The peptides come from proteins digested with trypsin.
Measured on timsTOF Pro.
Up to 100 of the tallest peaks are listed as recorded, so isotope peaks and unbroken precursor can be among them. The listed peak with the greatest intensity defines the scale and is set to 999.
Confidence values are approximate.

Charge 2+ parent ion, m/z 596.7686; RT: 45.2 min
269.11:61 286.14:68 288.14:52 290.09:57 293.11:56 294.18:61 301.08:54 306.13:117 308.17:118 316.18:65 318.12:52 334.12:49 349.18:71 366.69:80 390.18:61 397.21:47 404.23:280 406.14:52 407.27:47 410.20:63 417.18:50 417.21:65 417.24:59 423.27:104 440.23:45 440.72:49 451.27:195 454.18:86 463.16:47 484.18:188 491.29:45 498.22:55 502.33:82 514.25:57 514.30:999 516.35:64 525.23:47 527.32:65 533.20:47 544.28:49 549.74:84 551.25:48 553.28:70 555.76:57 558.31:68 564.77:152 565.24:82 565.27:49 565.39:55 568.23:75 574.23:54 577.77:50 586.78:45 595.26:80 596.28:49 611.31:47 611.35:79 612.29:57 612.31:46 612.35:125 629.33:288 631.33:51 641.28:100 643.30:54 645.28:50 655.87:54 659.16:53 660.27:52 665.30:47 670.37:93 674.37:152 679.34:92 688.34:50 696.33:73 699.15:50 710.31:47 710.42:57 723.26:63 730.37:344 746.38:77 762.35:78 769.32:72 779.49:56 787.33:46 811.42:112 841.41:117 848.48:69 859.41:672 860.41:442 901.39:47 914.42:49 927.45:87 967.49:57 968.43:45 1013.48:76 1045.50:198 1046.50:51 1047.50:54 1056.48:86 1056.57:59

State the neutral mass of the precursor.
(m/z − 1.00728) × 2 = 1191.523 Da.

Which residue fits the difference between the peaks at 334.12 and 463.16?
Observed 129.04, residue mass 129.04, matched to glutamate (E).

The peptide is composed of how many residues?
9 residues.

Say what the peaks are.
306.13 [a2+] | 334.12 [b2+] | 417.24 [y3+] | 463.16 [b3+] | 514.25 [y8-H2O++] | 514.30 [y4+] | 564.77 [precursor-CH4SO++] | 565.27 [precursor-CH4SO++ isotope] | 611.31 [y5-H2O+] | 612.29 [y5-NH3+] | 629.33 [y5+] | 730.37 [y6+] | 841.41 [y7-H2O+] | 859.41 [y7+] | 860.41 [y7+ isotope] | 1045.50 [y8+] | 1046.50 [y8+ isotope] | 1047.50 [y8+ 2nd isotope]

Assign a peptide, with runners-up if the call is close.
1) M[Oxidation]WETDPLER	high

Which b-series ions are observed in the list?
b2 and b3.